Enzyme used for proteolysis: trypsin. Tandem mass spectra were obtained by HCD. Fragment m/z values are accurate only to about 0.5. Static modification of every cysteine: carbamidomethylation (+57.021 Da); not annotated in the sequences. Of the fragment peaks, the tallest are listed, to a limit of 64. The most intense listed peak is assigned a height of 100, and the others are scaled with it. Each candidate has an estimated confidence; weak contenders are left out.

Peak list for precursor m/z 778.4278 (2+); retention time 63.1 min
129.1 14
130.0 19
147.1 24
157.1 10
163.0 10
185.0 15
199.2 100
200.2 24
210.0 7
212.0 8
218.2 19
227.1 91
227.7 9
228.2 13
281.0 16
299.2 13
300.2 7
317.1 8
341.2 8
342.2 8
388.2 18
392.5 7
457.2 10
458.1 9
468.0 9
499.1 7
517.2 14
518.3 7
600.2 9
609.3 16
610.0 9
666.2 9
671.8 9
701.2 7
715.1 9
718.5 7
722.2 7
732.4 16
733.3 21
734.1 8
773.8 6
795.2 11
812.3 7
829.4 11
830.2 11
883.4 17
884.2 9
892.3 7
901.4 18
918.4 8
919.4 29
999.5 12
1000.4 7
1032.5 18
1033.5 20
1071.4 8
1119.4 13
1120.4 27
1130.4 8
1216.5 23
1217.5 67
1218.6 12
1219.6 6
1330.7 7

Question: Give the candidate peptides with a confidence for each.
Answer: LLLPSNWSQEAVAK [0.99]

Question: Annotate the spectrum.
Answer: a2 (199.2); b2 (227.1); y1 (147.1); y11 (1216.5); y2 (218.2); y1-NH3 (130.0); y9 (1032.5); y8-NH3 (901.4); y4 (388.2); y7 (732.4); y1-H2O (129.1); y5 (517.2); y10 (1119.4); y3-H2O (299.2); y8 (918.4); y3 (317.1); y13^2+ (722.2)

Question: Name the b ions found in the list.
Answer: b2.